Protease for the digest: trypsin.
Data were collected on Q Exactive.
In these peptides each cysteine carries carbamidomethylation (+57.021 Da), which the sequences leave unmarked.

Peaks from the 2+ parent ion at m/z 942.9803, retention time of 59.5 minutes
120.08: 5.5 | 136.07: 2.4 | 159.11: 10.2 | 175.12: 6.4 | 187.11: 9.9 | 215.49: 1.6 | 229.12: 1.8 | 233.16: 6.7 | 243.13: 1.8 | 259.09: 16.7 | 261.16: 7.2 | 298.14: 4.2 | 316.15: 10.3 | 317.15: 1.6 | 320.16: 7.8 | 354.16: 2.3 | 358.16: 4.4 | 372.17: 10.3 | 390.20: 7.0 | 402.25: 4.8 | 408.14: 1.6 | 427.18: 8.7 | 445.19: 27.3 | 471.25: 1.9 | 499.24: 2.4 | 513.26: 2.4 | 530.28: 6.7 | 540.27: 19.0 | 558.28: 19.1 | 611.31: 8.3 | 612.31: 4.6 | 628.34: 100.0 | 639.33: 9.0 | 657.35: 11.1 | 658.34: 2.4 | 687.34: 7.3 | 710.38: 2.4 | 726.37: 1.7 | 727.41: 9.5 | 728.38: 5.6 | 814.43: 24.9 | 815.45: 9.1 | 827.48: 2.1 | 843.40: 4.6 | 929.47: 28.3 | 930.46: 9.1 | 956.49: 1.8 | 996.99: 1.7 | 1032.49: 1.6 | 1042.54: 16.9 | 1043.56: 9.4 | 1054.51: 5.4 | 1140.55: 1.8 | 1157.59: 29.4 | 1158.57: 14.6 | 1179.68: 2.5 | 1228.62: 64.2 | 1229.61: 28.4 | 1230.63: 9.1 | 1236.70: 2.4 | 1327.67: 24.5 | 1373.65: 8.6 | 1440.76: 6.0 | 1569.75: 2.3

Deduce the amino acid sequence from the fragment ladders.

Precursor at m/z 942.9803 and 2+, hence neutral mass 1883.946 Da.

y series, C-terminal end first, starting from the mass of water plus a proton (19.018):
y1 175.12: +156.10 = R
y3 402.25: +227.13 = possibly A + R, or L/I + N, or Q + V
y5 628.34: +226.09 = possibly E + P
y6 727.41: +99.07 = V
y7 814.43: +87.02 = S
y8 929.47: +115.04 = D
y9 1042.54: +113.07 = L/I
y 1327.67: +285.13 = possibly E + R, or V + W
y 1440.76: +113.09 = L/I
Remainder from the last y ion to MH+: 444.19 = a gap that this step does not resolve

Beginning at a proton (1.007), read the b ions from the N-terminus:
b2 187.11: +186.10 = possibly S + V
b3 316.15: +129.04 = E
b4 445.19: +129.04 = E
b5 558.28: +113.09 = L/I
b6 657.35: +99.07 = V
b7 728.38: +71.03 = A
b8 843.40: +115.02 = D
b9 956.49: +113.09 = L/I
b11 1158.57: +202.08 = possibly A + M, or T + T

So far the sequence reads <gap 186.10>EELVADLDSV<gap 226.09><gap 227.13>R, with masses in place of the unread parts. L is written for L/I.

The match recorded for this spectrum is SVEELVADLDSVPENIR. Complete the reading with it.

SV accounts for the 186.10 gap (calc. 186.100).
PE accounts for the 226.09 gap (calc. 226.095).
NI accounts for the 227.13 gap (calc. 227.127).
Its calculated mass is 1883.948 Da, and the precursor gives 1883.946.

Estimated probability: 99%
Ion assignments: 175.12 y1, 402.25 y3, 628.34 y5, 727.41 y6, 814.43 y7, 929.47 y8, 1042.54 y9, 1157.59 y10, 1228.62 y11, 1327.67 y12, 1440.76 y13, 187.11 b2, 316.15 b3, 445.19 b4, 558.28 b5, 657.35 b6, 728.38 b7, 843.40 b8, 956.49 b9, 1158.57 b11, 611.31 y5-NH3, 513.26 y9-NH3 2+, 298.14 b3-H2O, 427.18 b4-H2O, 540.27 b5-H2O, 639.33 b6-H2O, 710.38 b7-H2O, 1140.55 b11-H2O, 159.11 a2, 530.28 a5, 229.12 VE internal, 243.13 EL internal, 259.09 EE internal, 354.16 EEL-H2O internal, 358.16 VEE internal, 372.17 EEL internal